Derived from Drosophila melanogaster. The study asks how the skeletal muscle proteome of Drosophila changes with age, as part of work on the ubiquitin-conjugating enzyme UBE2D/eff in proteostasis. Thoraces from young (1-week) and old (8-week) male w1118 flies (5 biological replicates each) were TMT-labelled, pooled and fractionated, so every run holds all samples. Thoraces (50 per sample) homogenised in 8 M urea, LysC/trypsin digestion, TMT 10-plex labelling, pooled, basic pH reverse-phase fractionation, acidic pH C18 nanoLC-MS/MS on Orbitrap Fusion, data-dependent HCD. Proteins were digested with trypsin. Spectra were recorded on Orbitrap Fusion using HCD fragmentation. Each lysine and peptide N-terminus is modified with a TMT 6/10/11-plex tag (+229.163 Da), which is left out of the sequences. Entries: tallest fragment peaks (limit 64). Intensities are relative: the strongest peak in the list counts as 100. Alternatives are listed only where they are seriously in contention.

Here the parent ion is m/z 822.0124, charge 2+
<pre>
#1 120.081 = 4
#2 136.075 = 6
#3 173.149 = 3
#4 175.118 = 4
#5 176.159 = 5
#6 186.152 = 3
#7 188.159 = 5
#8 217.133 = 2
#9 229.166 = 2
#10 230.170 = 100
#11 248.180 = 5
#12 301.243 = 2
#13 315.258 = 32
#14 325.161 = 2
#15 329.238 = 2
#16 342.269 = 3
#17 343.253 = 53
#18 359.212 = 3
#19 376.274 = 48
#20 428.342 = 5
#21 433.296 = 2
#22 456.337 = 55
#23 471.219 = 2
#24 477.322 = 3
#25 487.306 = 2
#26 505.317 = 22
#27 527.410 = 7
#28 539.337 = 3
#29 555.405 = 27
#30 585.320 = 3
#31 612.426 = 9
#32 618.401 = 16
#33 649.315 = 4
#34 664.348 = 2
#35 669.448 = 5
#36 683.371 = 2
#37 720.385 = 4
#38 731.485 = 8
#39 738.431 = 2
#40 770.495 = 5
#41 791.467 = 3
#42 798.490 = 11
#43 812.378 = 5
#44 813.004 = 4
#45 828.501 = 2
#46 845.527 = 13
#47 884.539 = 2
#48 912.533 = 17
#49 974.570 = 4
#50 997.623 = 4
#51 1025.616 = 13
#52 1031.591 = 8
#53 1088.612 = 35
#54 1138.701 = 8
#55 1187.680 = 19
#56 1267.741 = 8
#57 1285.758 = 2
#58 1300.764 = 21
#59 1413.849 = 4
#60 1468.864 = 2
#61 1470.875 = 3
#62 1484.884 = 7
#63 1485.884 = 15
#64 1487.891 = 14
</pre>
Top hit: ILVGGENLLEK
How sure: 99%
Modified residues: only the fixed ones
Formula: C69[13C]8H133N15[15N]2O21
Intensity explained: 81%
Bonds covered: 10 of 10
From protein: Kinesin-like protein (Klp64D, Q9VRK9)
Location: 471-481
Protein's organism: Drosophila melanogaster
Precursor neutral mass: 1642.010 Da
Ion assignments:
m/z 376.27: y1
m/z 505.32: y2
m/z 618.40: y3
m/z 731.49: y4
m/z 845.53: y5
m/z 974.57: y6
m/z 1031.59: y7
m/z 1088.61: y8
m/z 1187.68: y9
m/z 1300.76: y10
m/z 343.25: b1
m/z 456.34: b2
m/z 555.41: b3
m/z 612.43: b4
m/z 669.45: b5
m/z 798.49: b6
m/z 912.53: b7
m/z 1025.62: b8
m/z 1138.70: b9
m/z 1267.74: b10
m/z 487.31: y2-H2O
m/z 828.50: y5-NH3
m/z 315.26: a1
m/z 428.34: a2
m/z 527.41: a3
m/z 770.50: a6
m/z 884.54: a7
m/z 997.62: a8
m/z 813.00: parent-H2O++
m/z 230.17: cleaved tag